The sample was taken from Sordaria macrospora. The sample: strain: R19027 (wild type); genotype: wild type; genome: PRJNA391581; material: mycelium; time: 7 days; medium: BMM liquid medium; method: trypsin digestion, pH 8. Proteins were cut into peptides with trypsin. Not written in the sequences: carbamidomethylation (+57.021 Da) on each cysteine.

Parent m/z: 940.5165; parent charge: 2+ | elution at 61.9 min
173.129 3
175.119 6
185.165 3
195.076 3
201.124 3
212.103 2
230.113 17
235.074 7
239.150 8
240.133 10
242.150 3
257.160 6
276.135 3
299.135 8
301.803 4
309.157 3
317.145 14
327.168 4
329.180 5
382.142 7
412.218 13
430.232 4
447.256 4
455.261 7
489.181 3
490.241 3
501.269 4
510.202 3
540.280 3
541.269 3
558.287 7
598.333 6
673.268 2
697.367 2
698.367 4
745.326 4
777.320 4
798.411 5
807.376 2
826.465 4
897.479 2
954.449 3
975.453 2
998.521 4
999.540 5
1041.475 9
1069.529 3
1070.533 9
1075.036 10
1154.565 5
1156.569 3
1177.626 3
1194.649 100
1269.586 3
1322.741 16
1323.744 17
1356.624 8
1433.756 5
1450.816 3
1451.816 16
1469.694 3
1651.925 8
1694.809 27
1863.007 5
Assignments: 175.119: y1, 598.333: y4, 798.411: y6, 897.479: y7, 998.521: y8, 1194.649: y10, 1322.741: y11, 230.113: b2, 317.145: b3, 430.232: b4, 558.287: b5, 1177.626: y10-NH3, 212.103: b2-H2O, 299.135: b3-H2O, 412.218: b4-H2O, 540.280: b5-H2O, 173.129: int SL-CO, 201.124: int SL, 242.150: int LQ, 257.160: int QK, 329.180: int QSL, 1323.744: y11 13C
Shortlist:
#1 TQSLQKPVTVAEYLFR (0.99)
Modifications: none; Matched intensity: 52%; Backbone bonds with an ion: 10 of 15; From protein: Pyruvate decarboxylase (SMACR_03488, A0A8S8ZJ11); Organism: Sordaria macrospora; Precursor neutral mass: 1879.018 Da
Further peaks fit a co-eluting peptide: M(+15.99)SFQYPGTAKPQISDISFQCSLGSR/3 at m/z 941.11, with 235.074: b2, 382.142: b3, 510.202: b4, 673.268: b5, 807.376: y7, 954.449: y8, 1041.475: y9, 1154.565: y10, 1269.586: y11, 1356.624: y12, 1469.694: y13, 1694.809: y15